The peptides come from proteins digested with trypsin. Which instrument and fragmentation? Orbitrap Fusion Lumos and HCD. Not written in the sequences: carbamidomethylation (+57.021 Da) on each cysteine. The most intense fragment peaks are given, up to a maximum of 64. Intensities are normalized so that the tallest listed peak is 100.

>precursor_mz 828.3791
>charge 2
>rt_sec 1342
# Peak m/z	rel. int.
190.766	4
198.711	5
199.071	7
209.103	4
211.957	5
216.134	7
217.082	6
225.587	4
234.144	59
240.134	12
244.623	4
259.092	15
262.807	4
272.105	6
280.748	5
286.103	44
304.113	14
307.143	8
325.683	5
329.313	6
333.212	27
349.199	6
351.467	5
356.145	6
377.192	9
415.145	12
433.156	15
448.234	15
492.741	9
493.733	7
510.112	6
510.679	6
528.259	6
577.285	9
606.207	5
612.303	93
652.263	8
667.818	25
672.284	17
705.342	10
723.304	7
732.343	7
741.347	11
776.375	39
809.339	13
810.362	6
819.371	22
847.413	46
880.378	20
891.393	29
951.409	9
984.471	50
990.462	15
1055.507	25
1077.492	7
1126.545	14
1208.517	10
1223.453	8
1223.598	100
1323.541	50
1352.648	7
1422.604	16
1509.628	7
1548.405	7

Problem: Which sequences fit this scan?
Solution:
1) SSEEPAAHAAQEDVSK, very high, 99%

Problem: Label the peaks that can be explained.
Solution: {"y12": 1223.598, "y12(2+)": 612.303, "y2": 234.144, "y9": 984.471, "b13": 1323.541, "y8": 847.413, "b3-18": 286.103, "y7": 776.375, "y3": 333.212, "y13-18(2+)": 667.818, "y10": 1055.507, "p-18(2+)": 819.371, "b9": 880.378, "b7": 672.284, "b14": 1422.604, "b4": 433.156, "int(EE)": 259.092, "y4": 448.234, "y11": 1126.545, "b3": 304.113, "b8": 809.339, "int(PAA)": 240.134, "b4-18": 415.145, "y14(2+)": 741.347, "b12": 1208.517, "y6": 705.342, "b10": 951.409, "y5": 577.285, "y9(2+)": 492.741, "int(PAAH)": 377.192, "y14-18(2+)": 732.343, "y13": 1352.648, "b15": 1509.628, "int(SE-18)": 199.071, "y2-18": 216.134, "y10(2+)": 528.259, "int(SE)": 217.082, "int(EEP)": 356.145, "int(AH)": 209.103}

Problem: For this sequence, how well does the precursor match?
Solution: From the calculated m/z, 828.3790, an error of +0.1 ppm follows.

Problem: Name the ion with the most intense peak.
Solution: What appears at m/z 1223.598 is y12, namely the last 12 residues (PAAHAAQEDVSK), charge 1+.